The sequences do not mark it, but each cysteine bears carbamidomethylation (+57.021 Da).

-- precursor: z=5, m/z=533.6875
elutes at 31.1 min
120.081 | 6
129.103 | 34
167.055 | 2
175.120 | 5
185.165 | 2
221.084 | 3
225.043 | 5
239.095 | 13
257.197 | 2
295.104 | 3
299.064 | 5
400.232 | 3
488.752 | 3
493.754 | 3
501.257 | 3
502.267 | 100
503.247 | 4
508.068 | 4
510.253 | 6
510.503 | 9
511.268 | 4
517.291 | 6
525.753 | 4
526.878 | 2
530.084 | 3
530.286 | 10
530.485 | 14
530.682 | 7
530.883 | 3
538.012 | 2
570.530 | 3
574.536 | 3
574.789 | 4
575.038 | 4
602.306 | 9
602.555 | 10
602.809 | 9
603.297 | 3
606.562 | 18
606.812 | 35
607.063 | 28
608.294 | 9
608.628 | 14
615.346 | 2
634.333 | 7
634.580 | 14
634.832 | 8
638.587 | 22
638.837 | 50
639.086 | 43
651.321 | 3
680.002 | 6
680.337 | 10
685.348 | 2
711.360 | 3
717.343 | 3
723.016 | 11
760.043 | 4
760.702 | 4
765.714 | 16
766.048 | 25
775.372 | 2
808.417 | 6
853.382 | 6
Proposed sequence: IKKKESKFQWRFSREEMHNR, 0.90
Formula: C118H186N38O31S
Calculated mass: 2663.3867 Da
Mass error: +5.4 ppm
Explained intensity: 22%
Cleavages seen: 6 of 19
Source protein: Raftlin (RFTN1, Q14699)
Location: 438-457
Assigned peaks:
- imm. F, 120.081
- y1, 175.120
- p-H2O⁵⁺, 530.084
- p-NH3⁵⁺, 530.286
- p-NH3⁵⁺ isotope, 530.485
- p-NH3⁵⁺ 2nd isotope, 530.682
- p-NH3⁵⁺ 3rd isotope, 530.883
- y13³⁺, 608.294
- y13³⁺ isotope, 608.628
- y15³⁺, 680.002
- y15³⁺ isotope, 680.337
- y16³⁺, 723.016
- y17³⁺, 765.714
- y17³⁺ isotope, 766.048
- y18³⁺, 808.417

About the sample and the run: organism=Homo sapiens. The enzyme used for digestion was trypsin. Fragmentation: HCD.